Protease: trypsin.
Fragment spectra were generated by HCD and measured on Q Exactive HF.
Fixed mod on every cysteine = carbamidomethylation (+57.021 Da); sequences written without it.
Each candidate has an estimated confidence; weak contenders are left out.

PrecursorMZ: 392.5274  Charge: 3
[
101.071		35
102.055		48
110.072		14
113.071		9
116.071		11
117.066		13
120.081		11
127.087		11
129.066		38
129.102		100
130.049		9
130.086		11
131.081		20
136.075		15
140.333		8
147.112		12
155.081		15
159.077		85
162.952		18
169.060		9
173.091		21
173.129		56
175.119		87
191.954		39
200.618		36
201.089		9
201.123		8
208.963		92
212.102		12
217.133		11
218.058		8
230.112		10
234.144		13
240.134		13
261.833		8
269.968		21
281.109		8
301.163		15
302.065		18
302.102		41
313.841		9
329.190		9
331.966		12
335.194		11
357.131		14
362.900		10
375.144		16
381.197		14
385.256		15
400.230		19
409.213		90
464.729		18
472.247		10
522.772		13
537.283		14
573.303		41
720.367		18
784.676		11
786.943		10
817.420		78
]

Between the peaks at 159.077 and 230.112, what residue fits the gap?
The gap is 71.035, which matches alanine (A), residue mass 71.037.

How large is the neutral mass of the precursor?
The m/z less the proton mass (1.00728), all multiplied by 3, is 1174.560 Da.

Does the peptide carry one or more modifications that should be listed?
No, there is none to report.

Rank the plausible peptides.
{"TGAEPFTHTSK": "99%"}

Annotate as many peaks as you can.
* 102.055 = imm(E)
* 110.072 = imm(H)
* 120.081 = imm(F)
* 129.102 = y1-H2O
* 130.086 = y1-NH3
* 131.081 = a2
* 147.112 = y1
* 159.077 = b2
* 212.102 = b3-H2O
* 230.112 = b3
* 234.144 = y2
* 335.194 = y3
* 409.213 = y7(2+)
* 464.729 = y8-H2O(2+)
* 472.247 = y4
* 573.303 = y5
* 720.367 = y6
* 817.420 = y7

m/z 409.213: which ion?
m/z: 409.213 | Ion: y7(2+) | Description: the last 7 residues (PFTHTSK), charge 2+